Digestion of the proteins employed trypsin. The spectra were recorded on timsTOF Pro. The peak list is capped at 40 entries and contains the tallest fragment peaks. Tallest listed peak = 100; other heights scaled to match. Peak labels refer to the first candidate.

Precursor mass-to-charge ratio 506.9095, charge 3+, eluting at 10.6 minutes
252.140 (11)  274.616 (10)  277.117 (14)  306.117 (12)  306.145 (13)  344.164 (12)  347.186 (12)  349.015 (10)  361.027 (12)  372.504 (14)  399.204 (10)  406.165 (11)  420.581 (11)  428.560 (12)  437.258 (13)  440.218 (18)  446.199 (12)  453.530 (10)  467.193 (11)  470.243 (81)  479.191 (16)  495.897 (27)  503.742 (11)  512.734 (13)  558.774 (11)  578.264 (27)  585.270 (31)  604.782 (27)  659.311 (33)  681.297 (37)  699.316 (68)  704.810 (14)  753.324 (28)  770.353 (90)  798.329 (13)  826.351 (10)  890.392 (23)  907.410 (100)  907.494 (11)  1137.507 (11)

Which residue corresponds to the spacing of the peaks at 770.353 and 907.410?
Difference 137.057, in line with histidine (H) (residue mass 137.059).

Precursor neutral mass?
Applying (m/z − 1.00728) × 3 yields 1517.707 Da.

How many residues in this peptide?
14 residues long.

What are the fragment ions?
470.24 -> y4; 585.27 -> y5 +D; 699.32 -> y6 +N; 770.35 -> y7 +A; 907.41 -> y8 +H; 503.74 -> y9++ +V; 1137.51 -> y10 +M; 604.78 -> y11++ +A; 681.30 -> y6-H2O; 753.32 -> y7-NH3; 890.39 -> y8-NH3; 399.20 -> int. PVAM

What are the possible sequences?
NPVAMVHANDGTHR, 0.99

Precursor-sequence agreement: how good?
Compared with the calculated m/z (506.9125), the error amounts to -6.0 ppm.

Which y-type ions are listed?
y4, y5, y6, y7, y8, y9, y10 and y11.

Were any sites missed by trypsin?
No.